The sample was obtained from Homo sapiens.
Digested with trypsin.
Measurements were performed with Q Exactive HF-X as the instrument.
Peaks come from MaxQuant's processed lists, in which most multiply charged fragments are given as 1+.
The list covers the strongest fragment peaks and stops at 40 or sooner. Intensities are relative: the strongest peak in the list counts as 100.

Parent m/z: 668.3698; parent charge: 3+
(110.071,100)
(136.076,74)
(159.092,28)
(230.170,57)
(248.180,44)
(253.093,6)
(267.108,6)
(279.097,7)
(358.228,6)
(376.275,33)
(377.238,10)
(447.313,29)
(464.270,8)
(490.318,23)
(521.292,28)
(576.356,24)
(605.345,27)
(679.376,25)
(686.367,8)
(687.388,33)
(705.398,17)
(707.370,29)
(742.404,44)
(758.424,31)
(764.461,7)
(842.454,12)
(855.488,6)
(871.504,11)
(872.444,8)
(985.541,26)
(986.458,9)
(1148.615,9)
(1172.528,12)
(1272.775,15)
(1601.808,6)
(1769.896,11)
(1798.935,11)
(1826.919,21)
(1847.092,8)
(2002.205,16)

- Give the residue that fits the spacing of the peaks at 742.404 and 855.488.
  The step is 113.084; leucine or isoleucine (L/I) has residue mass 113.084 and matches it.

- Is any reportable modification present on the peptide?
  Yes, namely a TMT 6/10/11-plex tag on the N-terminus and a TMT 6/10/11-plex tag on K13.

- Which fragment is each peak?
  m/z 110.071: imm H
m/z 136.076: imm Y
m/z 230.170: cleaved tag
m/z 253.093: int. HD
m/z 358.228: b1
m/z 376.275: y1
m/z 490.318: y2
m/z 605.345: y3
m/z 687.388: b4
m/z 707.370: y10-H2O^2
m/z 742.404: y4
m/z 758.424: b5
m/z 855.488: y5
m/z 871.504: b6
m/z 1148.615: b8

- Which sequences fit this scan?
  [TMT6plex]-QTLDALNYLHDNK[TMT6plex]
P(correct): 99%